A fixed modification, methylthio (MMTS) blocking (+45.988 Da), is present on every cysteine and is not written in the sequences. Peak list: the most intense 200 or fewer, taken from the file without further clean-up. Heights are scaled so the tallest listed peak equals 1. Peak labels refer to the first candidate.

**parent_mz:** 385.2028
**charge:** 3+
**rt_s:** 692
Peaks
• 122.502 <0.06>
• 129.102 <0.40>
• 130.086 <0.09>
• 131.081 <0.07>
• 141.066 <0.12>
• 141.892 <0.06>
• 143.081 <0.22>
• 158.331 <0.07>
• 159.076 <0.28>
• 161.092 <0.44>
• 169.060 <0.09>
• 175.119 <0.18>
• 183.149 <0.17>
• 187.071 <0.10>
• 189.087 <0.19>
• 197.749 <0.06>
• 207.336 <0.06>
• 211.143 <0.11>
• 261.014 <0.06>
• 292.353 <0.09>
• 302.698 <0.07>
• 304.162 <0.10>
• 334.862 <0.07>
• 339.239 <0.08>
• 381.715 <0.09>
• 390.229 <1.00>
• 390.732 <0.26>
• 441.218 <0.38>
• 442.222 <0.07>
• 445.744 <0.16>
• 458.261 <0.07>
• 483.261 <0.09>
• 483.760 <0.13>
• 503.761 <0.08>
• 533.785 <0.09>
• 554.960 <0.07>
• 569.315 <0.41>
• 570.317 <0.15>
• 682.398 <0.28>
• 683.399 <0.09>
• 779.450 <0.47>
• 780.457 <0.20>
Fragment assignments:
175.119 → y1 +R
304.162 → y2 +E
441.218 → y3 +H
569.315 → y4 +K
682.398 → y5 +L
779.450 → y6 +P
390.229 → y6^2
483.261 → y8^2 +GE
533.785 → y9^2 +T
189.087 → b2 +ST
381.715 → y6-NH3^2
445.744 → y7-H2O^2
161.092 → a2
131.081 → internal-TG-CO
141.066 → internal-TG-H2O
159.076 → internal-TG
169.060 → internal-GE-H2O
183.149 → internal-PL-CO
187.071 → internal-GE
211.143 → internal-PL
339.239 → internal-PLK
390.732 → y6^2 isotope
442.222 → y3 isotope
570.317 → y4 isotope
683.399 → y5 isotope
780.457 → y6 isotope
Possible identities: {"STGEPLKHER": 0.99}
Formula: C48H80N16O17; Calculated monoisotopic mass: 1152.5887 Da; Intensity explained: 77%; Backbone bonds with an ion: 8 of 9; Measured neutral mass: 1152.587 Da; Order not shown by the fragments: G3-E4

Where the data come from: Sampled organism(s): Marchantia polymorpha. Protease used: trypsin. Instrument: Orbitrap Exploris 480; fragmentation: HCD.